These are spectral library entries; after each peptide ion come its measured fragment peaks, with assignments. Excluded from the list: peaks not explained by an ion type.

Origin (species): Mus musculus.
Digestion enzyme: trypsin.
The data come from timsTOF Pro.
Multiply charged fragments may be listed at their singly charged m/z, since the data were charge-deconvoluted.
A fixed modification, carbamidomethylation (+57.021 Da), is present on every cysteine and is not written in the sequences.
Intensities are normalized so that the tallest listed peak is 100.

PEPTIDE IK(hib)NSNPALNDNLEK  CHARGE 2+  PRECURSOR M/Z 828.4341
328.22	4	b2
442.27	2	b3
529.29	1	b4
618.31	1	y5
643.34	4	b5
732.35	5	y6
819.43	2	precursor-H2O++
845.44	2	y7
1013.53	6	y9
1127.58	3	y10
1328.67	2	y12
1655.86	100	precursor
Match confidence: 0.90